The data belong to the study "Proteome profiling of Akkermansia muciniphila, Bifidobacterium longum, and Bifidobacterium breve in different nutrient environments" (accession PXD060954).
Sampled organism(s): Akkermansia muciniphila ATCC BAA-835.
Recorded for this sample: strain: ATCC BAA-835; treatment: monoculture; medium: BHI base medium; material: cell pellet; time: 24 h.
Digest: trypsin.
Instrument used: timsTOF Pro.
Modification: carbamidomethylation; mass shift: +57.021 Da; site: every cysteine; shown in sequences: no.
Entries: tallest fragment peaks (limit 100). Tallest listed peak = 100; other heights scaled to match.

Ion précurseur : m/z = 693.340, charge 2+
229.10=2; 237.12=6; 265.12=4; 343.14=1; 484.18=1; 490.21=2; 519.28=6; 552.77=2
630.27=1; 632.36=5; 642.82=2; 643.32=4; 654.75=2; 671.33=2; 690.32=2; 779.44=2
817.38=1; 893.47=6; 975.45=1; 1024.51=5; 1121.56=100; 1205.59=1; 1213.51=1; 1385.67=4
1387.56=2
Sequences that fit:
* TYPMNFLSGIDK, probability 99%
Mods: none
Molecular formula: C63H96N14O19S
Share of listed intensity explained: 88%
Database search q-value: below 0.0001
From protein: Serine/threonine protein kinase (Amuc_1994, B2UP34)
Protein positions: 264-275
Organism: Akkermansia muciniphila
Order taken from the database: N5-F6, S8-K12
Fragment assignments: {"y5+": 519.28, "y6+ +L": 632.36, "y8+ +NF": 893.47, "y9+ +M": 1024.51, "y10+ +P": 1121.56, "y11++ +Y": 642.82, "b2+ +TY": 265.12, "y10-NH3++": 552.77, "a2+": 237.12, "precursor+": 1385.67, "int. PM": 229.10, "int. PMN": 343.14, "int. PMNF": 490.21, "int. PMNFLS": 690.32}